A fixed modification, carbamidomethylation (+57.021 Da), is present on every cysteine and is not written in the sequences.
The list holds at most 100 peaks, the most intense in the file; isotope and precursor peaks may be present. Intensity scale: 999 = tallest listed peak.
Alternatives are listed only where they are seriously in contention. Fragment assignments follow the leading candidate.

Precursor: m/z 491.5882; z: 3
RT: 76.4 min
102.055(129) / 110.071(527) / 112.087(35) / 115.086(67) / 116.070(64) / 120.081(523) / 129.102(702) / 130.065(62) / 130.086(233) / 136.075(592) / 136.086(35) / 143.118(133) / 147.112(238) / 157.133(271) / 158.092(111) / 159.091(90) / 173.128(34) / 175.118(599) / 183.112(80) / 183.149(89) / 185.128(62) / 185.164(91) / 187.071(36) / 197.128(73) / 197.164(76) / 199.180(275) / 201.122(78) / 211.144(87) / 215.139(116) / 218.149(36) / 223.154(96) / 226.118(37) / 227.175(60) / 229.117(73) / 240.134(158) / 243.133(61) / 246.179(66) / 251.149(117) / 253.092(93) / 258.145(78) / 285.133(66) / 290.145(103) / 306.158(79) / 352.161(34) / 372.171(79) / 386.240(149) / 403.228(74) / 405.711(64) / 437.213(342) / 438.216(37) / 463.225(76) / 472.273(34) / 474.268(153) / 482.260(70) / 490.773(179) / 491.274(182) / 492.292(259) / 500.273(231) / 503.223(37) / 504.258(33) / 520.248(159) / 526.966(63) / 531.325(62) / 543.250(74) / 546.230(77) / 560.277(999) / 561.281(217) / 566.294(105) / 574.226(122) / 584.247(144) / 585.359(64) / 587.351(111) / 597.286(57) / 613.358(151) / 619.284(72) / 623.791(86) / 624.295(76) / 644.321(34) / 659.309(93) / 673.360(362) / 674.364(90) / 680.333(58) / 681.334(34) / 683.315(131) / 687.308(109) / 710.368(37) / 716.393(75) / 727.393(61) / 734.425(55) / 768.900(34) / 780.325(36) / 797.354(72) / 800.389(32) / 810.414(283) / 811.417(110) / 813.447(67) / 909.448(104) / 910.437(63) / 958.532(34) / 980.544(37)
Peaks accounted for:
immonium H	110.071
immonium R-17	112.087
immonium F	120.081
y(1)-17	158.092
y(1)	175.118
a(2)	199.180
b(2)	227.175
y(7)^2	405.711
y(4)	463.225
y(5)-17	543.250
y(5)	560.277
y(5)+i	561.281
y(11)^2	623.791
y(11)^2+i	624.295
y(6)	673.360
y(6)+i	674.364
y(12)^2	680.333
b(7)	800.389
y(7)	810.414
y(7)+i	811.417
Proposed peptide: ILDSSFHLPSSNR
P(correct): 0.99
Modifications: none
Monoisotopic mass: 1471.7419 Da
Bonds covered: 7 of 12
Neutral mass: 1471.743 Da

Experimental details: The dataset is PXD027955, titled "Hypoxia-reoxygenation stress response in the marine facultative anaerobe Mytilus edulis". This one is from Mytilus edulis. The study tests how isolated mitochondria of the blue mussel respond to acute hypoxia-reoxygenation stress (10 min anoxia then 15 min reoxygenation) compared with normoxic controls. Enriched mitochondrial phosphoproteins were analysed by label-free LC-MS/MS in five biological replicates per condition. Sample details: material: digestive gland mitochondria; extract: phosphoprotein enrichment; treatment: hypoxia-reoxygenation (10 min anoxia, 15 min reoxygenation). The digestion used trypsin. Measured on Q Exactive.